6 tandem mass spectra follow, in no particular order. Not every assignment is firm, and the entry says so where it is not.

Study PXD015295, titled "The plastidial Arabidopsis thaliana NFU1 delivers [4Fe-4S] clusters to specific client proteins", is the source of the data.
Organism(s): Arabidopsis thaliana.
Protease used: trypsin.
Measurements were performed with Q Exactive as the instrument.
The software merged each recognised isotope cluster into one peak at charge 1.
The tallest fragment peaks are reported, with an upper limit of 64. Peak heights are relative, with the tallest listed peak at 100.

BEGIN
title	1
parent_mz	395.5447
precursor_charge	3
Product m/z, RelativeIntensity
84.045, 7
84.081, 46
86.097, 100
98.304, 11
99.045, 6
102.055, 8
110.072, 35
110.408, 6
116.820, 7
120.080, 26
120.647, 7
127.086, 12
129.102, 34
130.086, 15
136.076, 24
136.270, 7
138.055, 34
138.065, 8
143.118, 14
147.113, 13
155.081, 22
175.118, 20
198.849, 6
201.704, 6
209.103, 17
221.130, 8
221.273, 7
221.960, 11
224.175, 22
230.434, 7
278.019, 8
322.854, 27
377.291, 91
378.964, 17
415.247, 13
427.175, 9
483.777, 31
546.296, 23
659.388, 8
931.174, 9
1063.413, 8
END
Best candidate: AM[Oxidation]HAVIDRQK
Conf.: very high
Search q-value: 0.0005
Species: Arabidopsis thaliana
Annotated peaks: [(84.045, "imm(Q-NH3)"), (84.081, "imm(K-NH3)"), (86.097, "imm(L/I)"), (110.072, "imm(H)"), (129.102, "y1-H2O"), (130.086, "y1-NH3"), (147.113, "y1"), (155.081, "b2-CH4SO"), (322.854, "y8 3+"), (415.247, "y7 2+"), (427.175, "b4"), (483.777, "y8 2+"), (546.296, "y4"), (659.388, "y5")]

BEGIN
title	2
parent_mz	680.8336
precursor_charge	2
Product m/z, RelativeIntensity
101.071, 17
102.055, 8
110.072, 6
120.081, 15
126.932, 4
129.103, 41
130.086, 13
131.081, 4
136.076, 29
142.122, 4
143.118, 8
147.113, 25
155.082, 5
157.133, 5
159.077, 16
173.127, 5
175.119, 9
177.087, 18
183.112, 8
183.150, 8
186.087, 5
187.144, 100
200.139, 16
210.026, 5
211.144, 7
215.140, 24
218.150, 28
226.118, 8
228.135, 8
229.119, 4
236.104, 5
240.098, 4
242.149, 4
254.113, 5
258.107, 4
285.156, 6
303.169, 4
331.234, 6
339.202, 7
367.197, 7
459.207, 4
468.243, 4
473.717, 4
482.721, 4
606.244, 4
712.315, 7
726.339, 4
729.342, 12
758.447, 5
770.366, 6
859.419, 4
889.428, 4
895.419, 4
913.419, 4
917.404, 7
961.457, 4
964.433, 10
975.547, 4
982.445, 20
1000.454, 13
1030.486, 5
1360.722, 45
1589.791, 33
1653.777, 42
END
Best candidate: QVGVTDEPSSIASA
Conf.: high
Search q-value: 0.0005
Annotated peaks: [(101.071, "a1"), (102.055, "imm(E)"), (159.077, "y2-H2O"), (177.087, "y2"), (200.139, "a2"), (228.135, "b2"), (285.156, "b3"), (367.197, "b4-NH3"), (468.243, "b5-NH3"), (712.315, "b7-NH3"), (729.342, "b7"), (895.419, "b9-H2O"), (913.419, "b9"), (982.445, "b10-H2O"), (1000.454, "b10")]

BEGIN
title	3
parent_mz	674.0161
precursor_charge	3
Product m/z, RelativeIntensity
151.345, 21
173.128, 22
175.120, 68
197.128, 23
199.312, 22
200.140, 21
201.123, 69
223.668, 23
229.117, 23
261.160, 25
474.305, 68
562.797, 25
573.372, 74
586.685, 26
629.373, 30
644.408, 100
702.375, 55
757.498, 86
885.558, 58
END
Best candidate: GSSDDFIDANIQLAVTVVR
Conf.: high
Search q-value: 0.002
Annotated peaks: [(173.128, "internal VT-CO"), (175.120, "y1"), (201.123, "internal VT"), (229.117, "internal ID"), (261.160, "internal FI"), (474.305, "y4"), (573.372, "y5"), (644.408, "y6"), (757.498, "y7"), (885.558, "y8")]

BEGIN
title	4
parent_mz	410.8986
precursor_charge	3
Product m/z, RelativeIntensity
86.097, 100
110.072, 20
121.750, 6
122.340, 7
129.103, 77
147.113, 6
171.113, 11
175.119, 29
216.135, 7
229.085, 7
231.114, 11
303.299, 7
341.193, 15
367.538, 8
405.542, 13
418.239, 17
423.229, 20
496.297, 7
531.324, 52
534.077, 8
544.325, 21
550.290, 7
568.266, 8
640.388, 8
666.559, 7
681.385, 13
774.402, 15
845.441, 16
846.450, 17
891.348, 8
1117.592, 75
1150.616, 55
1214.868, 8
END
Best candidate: LGSKAQDLKDR
Conf.: very high
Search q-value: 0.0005
Annotated peaks: [(86.097, "imm(L/I)"), (171.113, "b2"), (175.119, "y1"), (216.135, "internal SK"), (418.239, "y3"), (423.229, "y7 2+"), (531.324, "y4"), (550.290, "y10-H2O 2+"), (774.402, "y6"), (845.441, "y7"), (846.450, "y7 iso1"), (1117.592, "y10")]

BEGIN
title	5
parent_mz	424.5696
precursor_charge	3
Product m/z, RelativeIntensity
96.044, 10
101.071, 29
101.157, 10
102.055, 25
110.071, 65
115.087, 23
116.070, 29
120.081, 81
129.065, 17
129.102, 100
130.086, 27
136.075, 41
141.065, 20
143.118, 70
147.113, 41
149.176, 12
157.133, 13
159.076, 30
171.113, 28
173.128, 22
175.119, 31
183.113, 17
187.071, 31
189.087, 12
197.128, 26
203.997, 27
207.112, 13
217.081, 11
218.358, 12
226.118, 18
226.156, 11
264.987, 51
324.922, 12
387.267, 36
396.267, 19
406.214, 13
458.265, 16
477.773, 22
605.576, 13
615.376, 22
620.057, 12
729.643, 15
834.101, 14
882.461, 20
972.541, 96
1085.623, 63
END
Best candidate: GEIGDGKDILVR
Conf.: very high
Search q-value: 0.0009
Annotated peaks: [(102.055, "imm(E)"), (159.076, "a2"), (175.119, "y1"), (187.071, "b2"), (387.267, "y3"), (458.265, "y8 2+"), (477.773, "y9-H2O 2+"), (615.376, "y5"), (972.541, "y9"), (1085.623, "y10")]

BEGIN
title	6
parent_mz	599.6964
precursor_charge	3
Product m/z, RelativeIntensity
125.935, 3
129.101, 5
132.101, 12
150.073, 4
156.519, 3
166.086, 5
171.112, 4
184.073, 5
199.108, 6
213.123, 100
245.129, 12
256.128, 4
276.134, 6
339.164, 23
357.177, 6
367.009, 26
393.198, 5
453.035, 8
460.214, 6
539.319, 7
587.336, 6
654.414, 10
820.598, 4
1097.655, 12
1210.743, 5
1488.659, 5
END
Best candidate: SGIVTVIKDALIPTGTVI
Conf.: low
Annotated peaks: [(132.101, "y1"), (539.319, "b6-H2O"), (587.336, "y6"), (1097.655, "b11"), (1210.743, "b12")]